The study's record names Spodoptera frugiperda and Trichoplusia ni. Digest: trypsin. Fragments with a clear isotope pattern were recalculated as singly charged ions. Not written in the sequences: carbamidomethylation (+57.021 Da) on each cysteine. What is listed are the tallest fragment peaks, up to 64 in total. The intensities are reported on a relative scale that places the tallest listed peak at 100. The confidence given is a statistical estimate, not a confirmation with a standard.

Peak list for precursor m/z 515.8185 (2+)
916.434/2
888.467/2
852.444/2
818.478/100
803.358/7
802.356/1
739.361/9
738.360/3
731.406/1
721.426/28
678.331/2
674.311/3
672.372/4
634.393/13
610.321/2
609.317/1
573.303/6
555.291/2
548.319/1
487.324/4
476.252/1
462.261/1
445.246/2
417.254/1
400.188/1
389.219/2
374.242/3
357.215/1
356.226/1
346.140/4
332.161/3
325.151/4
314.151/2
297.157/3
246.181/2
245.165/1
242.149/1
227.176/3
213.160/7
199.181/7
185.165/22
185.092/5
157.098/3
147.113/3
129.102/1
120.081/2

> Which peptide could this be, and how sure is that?
LVPSFLQVK
How sure: very high, 99%

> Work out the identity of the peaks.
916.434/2 [?]
888.467/2 [?]
852.444/2 [?]
818.478/100 [y7]
803.358/7 [?]
802.356/1 [?]
739.361/9 [?]
738.360/3 [?]
731.406/1 [?]
721.426/28 [y6]
678.331/2 [?]
674.311/3 [?]
672.372/4 [PSFLQV internal]
634.393/13 [y5]
610.321/2 [?]
609.317/1 [?]
573.303/6 [PSFLQ internal]
555.291/2 [?]
548.319/1 [?]
487.324/4 [y4]
476.252/1 [SFLQ internal]
462.261/1 [?]
445.246/2 [PSFL internal]
417.254/1 [?]
400.188/1 [?]
389.219/2 [FLQ internal]
374.242/3 [y3]
357.215/1 [y3-NH3]
356.226/1 [?]
346.140/4 [?]
332.161/3 [PSF internal]
325.151/4 [?]
314.151/2 [PSF-H2O internal]
297.157/3 [?]
246.181/2 [y2]
245.165/1 [?]
242.149/1 [LQ internal]
227.176/3 [?]
213.160/7 [b2]
199.181/7 [?]
185.165/22 [a2]
185.092/5 [PS internal]
157.098/3 [PS-CO internal]
147.113/3 [y1]
129.102/1 [y1-H2O]
120.081/2 [immonium F]

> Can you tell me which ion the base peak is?
The signal at m/z 818.478 corresponds to y7, namely the last 7 residues (PSFLQVK), charge 1+.

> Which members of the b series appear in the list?
b2.